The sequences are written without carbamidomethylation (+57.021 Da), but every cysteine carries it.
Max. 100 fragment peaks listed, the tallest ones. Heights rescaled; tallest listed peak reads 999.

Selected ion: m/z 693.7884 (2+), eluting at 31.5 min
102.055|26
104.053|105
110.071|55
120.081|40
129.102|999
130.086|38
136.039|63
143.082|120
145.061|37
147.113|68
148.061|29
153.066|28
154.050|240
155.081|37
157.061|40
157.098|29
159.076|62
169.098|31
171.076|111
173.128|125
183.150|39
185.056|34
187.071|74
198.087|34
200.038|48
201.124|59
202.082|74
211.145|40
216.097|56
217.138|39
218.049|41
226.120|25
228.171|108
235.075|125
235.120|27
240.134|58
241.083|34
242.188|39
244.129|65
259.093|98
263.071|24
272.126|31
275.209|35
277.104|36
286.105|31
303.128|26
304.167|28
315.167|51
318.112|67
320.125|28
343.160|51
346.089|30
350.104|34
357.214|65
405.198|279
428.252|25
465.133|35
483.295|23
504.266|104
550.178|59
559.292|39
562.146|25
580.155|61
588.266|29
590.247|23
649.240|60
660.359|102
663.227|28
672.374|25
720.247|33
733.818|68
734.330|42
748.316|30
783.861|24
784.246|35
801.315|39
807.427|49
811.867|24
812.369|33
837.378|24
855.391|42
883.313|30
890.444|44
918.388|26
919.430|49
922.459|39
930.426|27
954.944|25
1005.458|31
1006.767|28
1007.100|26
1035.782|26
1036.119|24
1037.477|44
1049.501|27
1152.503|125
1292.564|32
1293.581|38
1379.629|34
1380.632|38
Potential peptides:
  SM[Oxidation]DDDFGVVKEE (confidence 99%)
Elemental formula: C57H87N13O25S
Mass error: -2.5 ppm
Matched intensity: 30%
Cleavages seen: 10 of 11
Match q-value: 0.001
Organism: Homo sapiens
Precursor neutral mass: 1385.562 Da
Stretches of unproven order: S1-M2
Fragment ions: 102.055 imm E; 104.053 imm M; 120.081 imm F; 148.061 y1; 171.076 b2-CH4SO; 235.075 b2; 259.093 y2-H2O; 277.104 y2; 286.105 b3-CH4SO; 304.167 internal-FGV; 320.125 internal-DFG; 346.089 internal-DDD; 350.104 b3; 357.214 internal-VKE; 405.198 y3; 465.133 b4; 504.266 y4; 562.146 b5-H2O; 580.155 b5; 660.359 y6; 663.227 b6-CH4SO; 720.247 b7-CH4SO; 784.246 b7; 807.427 y7; 883.313 b8; 918.388 b9-CH4SO; 922.459 y8; 1037.477 y9; 1152.503 y10

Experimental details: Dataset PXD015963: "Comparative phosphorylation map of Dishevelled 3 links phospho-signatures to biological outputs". Material from Homo sapiens was analysed. FLAG-DVL3 immunoprecipitation, SDS-PAGE band excision, trypsin then chymotrypsin in-gel digestion; 1/10 analysed directly, 9/10 TiO2 phosphopeptide enriched; nanoLC C18 65 min gradient, Orbitrap Elite top10 DDA with HCD. The sample: strain: HEK293T; material: cells, anti-FLAG immunoprecipitate (DVL3 gel band); genotype: FLAG-DVL3 overexpression; treatment: Aurora A co-expression; extract: TiO2 phosphopeptide enrichment. Proteins were cut into peptides with trypsin. Run on LTQ Orbitrap Elite, fragmented with HCD.